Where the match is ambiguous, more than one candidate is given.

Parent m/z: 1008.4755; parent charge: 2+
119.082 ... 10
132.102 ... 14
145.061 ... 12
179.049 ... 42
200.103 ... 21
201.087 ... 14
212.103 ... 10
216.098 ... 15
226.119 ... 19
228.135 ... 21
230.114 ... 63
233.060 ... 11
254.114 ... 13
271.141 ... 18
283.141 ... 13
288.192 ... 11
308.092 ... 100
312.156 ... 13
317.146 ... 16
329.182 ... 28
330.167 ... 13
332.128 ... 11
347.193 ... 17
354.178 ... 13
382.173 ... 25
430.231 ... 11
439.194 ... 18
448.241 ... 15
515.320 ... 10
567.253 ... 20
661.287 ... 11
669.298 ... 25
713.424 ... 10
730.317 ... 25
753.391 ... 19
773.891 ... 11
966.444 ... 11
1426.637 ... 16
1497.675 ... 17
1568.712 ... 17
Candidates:
- (pyro)-QAAQGQYVHTGSSGAAATQSL | 99%
Precursor error: +1.0 ppm | Backbone bonds with an ion: 11 of 20 | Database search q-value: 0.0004 | Protein match: Fructose-bisphosphate aldolase B (Aldob, Q91Y97) | Measured neutral mass: 2014.936 Da | Order not fixed by the main ion series: Q1-A3, V8-H9, T10-A15, Q19-S20
Peak labels:
ion	m/z
y1	132.10
int GAA	200.10
int SGA	216.10
a3	226.12
b3	254.11
int AAQ	271.14
int TQS	317.15
y3-H2O	329.18
y3-NH3	330.17
y3	347.19
a4	354.18
b4	382.17
y4-H2O	430.23
b5	439.19
y4	448.24
b6	567.25
b14-H2O++	669.30
b7	730.32
b9	966.44
b15	1426.64
b16	1497.68
b17	1568.71

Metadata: Origin (species): Mus musculus. Peptides analyzed as is, no protease digest. Which fragmentation method? HCD.